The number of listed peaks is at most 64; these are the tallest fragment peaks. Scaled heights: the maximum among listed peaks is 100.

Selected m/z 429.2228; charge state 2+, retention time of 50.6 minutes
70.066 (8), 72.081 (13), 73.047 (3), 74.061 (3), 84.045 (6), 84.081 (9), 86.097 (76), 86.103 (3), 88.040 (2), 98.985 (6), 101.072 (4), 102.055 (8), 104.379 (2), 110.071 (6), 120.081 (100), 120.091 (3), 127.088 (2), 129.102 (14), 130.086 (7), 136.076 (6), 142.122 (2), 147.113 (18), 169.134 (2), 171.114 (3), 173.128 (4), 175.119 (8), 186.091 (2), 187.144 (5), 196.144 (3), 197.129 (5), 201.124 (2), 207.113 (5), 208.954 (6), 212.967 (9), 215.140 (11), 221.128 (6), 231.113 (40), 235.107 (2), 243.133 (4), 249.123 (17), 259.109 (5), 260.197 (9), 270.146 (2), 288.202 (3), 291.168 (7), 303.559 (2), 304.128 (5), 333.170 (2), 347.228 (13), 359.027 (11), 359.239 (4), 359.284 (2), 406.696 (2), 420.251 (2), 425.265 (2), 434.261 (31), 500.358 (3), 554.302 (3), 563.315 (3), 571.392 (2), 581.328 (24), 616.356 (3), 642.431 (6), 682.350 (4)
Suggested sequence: EFFSSLK, high
Molecular formula: C41H60N8O12
Precursor mass error: -2.4 ppm
Bond coverage: 5 of 6
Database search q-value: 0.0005
Protein: Aminopeptidase (ERAP1, A0AAA9S835)
Protein positions: 904-910
Organism: Bos taurus
Precursor neutral mass: 856.431 Da
Order not shown by the fragments: E1-F2
Peak labels:
147.113 y(1)
260.197 y(2)
347.228 y(3)
434.261 y(4)
581.328 y(5)
291.168 y(5)++
129.102 y(1)-H2O
130.086 y(1)-NH3
563.315 y(5)-H2O
259.109 b(2)-H2O
102.055 a(1)
249.123 a(2)
173.128 SL-CO internal
201.124 SL internal
207.113 FS-CO internal
235.107 FS internal
84.045 imm(E-H2O)
84.081 imm(K-NH3)
86.097 imm(L/I)
120.081 imm(F)

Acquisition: This one is from Bos taurus. Recorded for this sample: strain: German Holstein; material: kidney cortex and medulla; medium: total mixed ration, 15% crude protein. The proteins were cleaved with trypsin. Mass spectrometer used: Q Exactive HF.